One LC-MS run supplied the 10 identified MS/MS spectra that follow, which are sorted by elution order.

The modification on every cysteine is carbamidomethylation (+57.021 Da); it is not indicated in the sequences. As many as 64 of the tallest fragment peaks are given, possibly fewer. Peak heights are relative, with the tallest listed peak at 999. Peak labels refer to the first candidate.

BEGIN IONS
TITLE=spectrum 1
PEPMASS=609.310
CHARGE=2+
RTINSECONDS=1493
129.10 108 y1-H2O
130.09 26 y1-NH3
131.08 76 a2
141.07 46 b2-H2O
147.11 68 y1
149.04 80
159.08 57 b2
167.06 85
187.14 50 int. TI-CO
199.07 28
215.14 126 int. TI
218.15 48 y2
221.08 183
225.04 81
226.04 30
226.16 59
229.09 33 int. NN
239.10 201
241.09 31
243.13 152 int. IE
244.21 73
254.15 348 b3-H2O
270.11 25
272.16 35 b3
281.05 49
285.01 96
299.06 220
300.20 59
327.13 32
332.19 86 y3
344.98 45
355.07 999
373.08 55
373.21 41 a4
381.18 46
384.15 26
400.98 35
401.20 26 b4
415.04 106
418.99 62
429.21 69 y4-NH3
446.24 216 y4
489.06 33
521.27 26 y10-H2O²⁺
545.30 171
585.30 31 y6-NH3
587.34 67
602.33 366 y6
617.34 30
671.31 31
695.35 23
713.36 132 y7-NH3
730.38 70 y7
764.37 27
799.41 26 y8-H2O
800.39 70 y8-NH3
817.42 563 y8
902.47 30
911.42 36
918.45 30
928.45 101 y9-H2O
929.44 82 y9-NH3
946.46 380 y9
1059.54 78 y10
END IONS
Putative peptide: GTIESQGVNNAK
ID confidence: 99%
Modified residues: none; Calculated mass: 1216.6048 Da; Residues the ladder does not order: G1-T2, G7-V8

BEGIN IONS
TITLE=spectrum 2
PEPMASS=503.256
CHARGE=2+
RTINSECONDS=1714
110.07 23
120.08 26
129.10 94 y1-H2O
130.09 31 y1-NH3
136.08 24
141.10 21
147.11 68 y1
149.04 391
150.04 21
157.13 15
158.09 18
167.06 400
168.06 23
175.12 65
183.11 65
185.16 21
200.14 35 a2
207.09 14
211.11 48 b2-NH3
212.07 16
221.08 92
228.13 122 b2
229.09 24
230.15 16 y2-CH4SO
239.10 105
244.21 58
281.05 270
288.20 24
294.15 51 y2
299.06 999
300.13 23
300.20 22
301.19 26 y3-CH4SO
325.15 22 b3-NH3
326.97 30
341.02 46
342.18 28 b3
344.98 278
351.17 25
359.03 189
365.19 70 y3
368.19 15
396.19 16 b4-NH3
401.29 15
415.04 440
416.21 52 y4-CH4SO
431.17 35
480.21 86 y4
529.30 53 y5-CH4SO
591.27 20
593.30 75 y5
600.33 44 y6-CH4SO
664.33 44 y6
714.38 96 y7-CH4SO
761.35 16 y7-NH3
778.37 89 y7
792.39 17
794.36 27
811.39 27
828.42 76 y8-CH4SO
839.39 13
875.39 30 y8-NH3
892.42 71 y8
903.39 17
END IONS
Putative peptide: INNALDAM(ox)K
ID confidence: 99%
Modified residues: oxidation on M8; Calculated mass: 1004.4961 Da; Residues the ladder does not order: none

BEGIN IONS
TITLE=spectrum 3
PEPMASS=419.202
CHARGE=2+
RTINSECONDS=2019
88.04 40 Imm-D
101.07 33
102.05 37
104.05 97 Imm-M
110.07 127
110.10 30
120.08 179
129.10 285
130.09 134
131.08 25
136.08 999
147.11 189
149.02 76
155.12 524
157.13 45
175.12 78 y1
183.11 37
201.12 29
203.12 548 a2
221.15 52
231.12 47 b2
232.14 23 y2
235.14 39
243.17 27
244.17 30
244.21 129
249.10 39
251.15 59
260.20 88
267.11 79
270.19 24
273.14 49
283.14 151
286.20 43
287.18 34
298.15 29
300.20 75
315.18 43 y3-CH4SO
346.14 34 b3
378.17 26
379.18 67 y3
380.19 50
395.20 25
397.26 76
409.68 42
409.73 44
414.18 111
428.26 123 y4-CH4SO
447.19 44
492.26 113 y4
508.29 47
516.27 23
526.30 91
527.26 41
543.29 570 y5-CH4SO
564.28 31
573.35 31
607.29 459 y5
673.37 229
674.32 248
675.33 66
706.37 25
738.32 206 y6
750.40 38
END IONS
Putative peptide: VMDIM(ox)GR
ID confidence: 99%
Modified residues: oxidation on M5; Calculated mass: 836.3884 Da; Residues the ladder does not order: none

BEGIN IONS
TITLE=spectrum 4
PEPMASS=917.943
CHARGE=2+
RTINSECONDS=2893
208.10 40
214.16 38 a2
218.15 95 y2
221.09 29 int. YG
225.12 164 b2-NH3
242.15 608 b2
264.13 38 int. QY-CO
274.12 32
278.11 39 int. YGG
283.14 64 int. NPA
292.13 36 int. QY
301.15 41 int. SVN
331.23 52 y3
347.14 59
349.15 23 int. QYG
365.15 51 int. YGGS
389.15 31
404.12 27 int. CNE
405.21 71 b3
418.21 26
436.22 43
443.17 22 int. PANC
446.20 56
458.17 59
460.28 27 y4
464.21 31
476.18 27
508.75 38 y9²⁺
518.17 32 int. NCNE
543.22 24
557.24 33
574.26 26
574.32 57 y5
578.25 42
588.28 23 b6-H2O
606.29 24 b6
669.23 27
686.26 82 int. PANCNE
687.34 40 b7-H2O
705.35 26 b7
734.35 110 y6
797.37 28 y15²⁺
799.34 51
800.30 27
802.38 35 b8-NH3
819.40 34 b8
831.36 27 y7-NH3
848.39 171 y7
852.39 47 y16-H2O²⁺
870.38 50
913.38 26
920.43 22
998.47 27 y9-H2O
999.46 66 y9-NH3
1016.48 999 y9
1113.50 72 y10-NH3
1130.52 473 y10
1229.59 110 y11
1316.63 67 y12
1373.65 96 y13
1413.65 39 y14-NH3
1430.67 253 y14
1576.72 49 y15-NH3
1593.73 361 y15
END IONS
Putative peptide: IQYGGSVNPANCNELAK
ID confidence: 99%
Modified residues: only the fixed ones; Calculated mass: 1833.8679 Da; Residues the ladder does not order: I1-Q2, P9-A10, A16-K17

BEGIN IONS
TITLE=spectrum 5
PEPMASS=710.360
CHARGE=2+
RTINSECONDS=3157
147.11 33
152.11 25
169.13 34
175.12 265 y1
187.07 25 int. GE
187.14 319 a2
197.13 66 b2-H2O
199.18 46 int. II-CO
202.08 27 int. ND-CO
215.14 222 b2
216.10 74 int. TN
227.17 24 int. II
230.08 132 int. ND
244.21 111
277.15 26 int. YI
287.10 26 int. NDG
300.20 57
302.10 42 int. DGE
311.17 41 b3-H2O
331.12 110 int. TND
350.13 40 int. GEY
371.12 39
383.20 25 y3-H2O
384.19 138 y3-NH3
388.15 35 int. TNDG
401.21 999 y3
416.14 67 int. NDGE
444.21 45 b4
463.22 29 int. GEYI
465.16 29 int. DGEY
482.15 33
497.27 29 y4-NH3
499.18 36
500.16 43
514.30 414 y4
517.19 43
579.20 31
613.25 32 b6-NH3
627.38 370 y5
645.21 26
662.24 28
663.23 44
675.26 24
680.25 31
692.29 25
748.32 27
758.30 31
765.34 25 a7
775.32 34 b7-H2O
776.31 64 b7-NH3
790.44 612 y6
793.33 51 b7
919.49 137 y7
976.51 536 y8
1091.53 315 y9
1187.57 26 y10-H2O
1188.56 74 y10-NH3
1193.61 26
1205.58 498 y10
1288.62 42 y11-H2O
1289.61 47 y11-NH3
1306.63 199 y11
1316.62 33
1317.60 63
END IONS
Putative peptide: ITNDGEYIIPER
ID confidence: 99%
Modified residues: none; Calculated mass: 1418.7042 Da; Residues the ladder does not order: P10-E11

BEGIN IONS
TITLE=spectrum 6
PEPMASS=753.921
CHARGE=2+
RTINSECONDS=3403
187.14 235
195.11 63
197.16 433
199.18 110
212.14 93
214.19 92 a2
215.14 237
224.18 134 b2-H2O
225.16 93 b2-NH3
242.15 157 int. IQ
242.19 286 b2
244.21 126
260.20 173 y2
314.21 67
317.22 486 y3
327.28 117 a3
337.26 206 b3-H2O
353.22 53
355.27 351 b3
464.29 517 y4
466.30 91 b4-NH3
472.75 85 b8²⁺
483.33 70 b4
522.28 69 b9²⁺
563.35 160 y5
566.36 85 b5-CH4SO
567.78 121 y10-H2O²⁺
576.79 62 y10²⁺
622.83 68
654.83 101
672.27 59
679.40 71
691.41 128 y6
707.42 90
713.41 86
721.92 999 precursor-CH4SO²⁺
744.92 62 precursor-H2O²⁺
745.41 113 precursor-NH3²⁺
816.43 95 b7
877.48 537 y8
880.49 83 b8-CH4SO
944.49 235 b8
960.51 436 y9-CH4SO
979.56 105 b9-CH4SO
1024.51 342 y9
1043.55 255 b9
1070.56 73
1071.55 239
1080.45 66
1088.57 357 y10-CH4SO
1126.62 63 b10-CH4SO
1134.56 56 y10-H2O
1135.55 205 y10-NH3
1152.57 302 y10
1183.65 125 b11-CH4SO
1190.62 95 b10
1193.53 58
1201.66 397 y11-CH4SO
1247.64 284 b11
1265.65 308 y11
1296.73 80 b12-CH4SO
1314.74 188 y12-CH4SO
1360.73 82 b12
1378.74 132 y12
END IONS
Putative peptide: KLIQM(ox)GEQVFGIK
ID confidence: 99%
Modified residues: oxidation on M5; Calculated mass: 1505.8276 Da; Residues the ladder does not order: G6-E7

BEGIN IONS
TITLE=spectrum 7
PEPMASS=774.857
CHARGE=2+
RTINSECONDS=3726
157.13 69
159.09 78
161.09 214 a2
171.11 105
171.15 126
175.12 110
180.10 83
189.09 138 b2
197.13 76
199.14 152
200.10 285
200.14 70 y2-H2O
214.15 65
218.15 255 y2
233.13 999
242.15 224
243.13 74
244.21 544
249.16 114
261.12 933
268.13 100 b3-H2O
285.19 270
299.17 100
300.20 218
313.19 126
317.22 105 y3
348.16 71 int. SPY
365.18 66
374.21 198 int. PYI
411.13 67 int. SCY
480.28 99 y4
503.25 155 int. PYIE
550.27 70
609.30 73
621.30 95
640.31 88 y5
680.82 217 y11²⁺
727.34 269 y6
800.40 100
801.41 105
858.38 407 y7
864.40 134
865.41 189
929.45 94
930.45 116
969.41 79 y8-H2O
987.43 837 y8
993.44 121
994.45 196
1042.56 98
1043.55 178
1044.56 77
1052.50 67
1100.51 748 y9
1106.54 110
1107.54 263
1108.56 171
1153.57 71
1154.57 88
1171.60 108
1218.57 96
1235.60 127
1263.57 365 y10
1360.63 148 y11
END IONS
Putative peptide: TSPYIEMSCYVAK
ID confidence: 99%
Modified residues: only the fixed ones; Calculated mass: 1547.7000 Da; Residues the ladder does not order: T1-S2, A12-K13
Apparently also in the isolation window: AAGIQLEGWANAM(ox)AK, 2+, precursor 773.89. Ions: b3 = 200.10 | b4 = 313.19 | y3 = 365.18 | y5 = 550.27 | y6 = 621.30 | y8 = 864.40 | y9 = 993.44

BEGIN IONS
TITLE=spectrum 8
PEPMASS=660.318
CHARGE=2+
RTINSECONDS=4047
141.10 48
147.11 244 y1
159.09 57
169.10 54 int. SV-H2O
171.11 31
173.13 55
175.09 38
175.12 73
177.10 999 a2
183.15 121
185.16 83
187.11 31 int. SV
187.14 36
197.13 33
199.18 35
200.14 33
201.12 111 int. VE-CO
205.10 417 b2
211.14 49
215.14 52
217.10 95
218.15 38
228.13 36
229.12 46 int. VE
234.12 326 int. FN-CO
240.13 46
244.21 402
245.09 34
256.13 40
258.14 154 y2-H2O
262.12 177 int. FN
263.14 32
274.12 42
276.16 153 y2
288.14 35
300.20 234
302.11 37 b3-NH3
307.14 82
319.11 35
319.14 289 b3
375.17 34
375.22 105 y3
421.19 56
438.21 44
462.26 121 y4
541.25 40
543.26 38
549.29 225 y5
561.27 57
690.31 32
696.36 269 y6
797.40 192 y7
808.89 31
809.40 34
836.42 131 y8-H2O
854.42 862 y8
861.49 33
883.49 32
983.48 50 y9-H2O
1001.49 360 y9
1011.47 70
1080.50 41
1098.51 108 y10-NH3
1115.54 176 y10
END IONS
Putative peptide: GFNFGTFSSVEK
ID confidence: 99%
Modified residues: none; Calculated mass: 1318.6194 Da; Residues the ladder does not order: G1-F2

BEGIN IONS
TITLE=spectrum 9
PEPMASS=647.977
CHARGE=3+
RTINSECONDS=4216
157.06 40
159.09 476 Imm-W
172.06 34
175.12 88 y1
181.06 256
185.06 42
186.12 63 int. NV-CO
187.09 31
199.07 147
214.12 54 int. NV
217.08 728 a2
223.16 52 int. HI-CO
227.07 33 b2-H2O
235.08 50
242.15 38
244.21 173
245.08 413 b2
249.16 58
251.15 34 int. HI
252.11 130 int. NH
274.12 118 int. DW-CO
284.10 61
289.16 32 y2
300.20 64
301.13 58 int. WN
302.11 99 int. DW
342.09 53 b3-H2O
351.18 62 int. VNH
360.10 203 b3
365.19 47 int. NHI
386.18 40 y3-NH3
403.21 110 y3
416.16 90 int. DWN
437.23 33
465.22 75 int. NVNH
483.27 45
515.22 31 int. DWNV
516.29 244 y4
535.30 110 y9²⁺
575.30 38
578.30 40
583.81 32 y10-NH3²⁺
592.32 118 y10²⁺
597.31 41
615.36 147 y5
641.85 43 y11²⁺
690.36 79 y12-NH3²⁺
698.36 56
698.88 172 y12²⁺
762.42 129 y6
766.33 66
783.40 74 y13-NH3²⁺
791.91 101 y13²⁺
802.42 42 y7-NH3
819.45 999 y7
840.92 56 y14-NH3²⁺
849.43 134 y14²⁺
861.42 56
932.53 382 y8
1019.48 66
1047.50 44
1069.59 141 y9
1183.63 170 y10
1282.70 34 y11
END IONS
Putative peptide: DEDWNVNHIGFVLNNR
ID confidence: 99%
Modified residues: none; Calculated mass: 1940.9129 Da; Residues the ladder does not order: D1-E2

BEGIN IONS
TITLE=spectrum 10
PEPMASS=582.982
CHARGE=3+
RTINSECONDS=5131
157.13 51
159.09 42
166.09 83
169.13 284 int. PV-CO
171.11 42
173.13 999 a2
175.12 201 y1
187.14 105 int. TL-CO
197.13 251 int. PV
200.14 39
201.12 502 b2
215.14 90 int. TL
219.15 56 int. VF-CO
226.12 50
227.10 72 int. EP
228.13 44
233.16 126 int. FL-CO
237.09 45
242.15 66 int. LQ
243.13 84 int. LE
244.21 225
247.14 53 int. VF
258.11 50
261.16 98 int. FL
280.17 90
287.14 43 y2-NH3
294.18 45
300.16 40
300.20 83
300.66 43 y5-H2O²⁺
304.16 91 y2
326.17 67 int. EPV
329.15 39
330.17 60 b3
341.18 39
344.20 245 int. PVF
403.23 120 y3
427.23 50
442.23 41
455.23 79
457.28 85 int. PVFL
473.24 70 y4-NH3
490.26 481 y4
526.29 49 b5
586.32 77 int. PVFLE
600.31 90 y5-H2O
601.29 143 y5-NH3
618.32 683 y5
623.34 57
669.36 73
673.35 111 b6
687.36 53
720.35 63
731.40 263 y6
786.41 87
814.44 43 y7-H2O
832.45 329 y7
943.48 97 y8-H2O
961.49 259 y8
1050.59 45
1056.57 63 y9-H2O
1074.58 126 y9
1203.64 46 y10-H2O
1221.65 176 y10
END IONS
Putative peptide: SLEPVFLETLQSVER
ID confidence: 99%
Modified residues: none; Calculated mass: 1745.9200 Da; Residues the ladder does not order: S1-L2, P4-V5

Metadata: This one is from Entamoeba histolytica HM-1:IMSS. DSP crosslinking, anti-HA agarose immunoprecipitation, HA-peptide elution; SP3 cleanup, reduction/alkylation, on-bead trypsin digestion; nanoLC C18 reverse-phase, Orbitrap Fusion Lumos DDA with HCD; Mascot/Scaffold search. Experimental condition: strain: HM-1:IMSS; material: trophozoites; genotype: empty vector (pEhEx-HA mock); treatment: DSP crosslinking; medium: BIS medium; extract: anti-HA co-immunoprecipitation eluate. Digest: trypsin. What were the spectra measured on? Orbitrap Fusion Lumos.